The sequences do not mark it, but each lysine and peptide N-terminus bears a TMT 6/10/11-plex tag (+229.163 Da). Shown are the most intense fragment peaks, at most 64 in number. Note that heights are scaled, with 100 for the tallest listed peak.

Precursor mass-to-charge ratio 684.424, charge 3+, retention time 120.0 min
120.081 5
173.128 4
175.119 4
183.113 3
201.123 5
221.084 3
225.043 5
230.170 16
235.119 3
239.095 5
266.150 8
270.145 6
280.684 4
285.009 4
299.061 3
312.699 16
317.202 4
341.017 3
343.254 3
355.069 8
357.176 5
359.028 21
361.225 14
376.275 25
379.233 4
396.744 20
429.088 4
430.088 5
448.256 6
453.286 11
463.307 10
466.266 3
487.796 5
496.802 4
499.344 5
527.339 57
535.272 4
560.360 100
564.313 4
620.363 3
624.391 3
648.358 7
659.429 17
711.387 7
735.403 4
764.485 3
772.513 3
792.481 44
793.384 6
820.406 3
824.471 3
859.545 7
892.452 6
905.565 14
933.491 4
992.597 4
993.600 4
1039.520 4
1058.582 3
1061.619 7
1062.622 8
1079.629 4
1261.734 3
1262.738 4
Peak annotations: y1+ +K (376.275), y2+ +S (463.307), y3+ +P (560.360), y3++ (280.684), y4+ +V (659.429), y5+ +L (772.513), y6+ +S (859.545), b1+ +S (317.202), b3+ +PL (527.339), b4+ +P (624.391), b6+ +PA (792.481), b7+ +I (905.565), b8+ +S (992.597), b9+ +S (1079.629), b9-H2O+ (1061.619), b11-H2O+ (1261.734), a3+ (499.344), a6+ (764.485), int IS-CO (173.128), int IS-H2O (183.113), int IS (201.123), int PPA (266.150), int LPPA (379.233), int PPAIS (466.266), whole tag (230.170), b8+ 13C (993.600), b9-H2O+ 13C (1062.622)
Possible identities:
1. SPLPPAISSISLVPSK (confidence 99%)
Monoisotopic mass: 2050.2444 Da

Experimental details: The material is from Drosophila melanogaster. Sample conditions: run type: fraction series; strain: w1118; material: thorax (skeletal muscle), male; mixed conditions: age 1 week and 8 weeks; fraction: 12. The enzyme used for digestion was trypsin. Spectra from Orbitrap Fusion, fragmentation method HCD.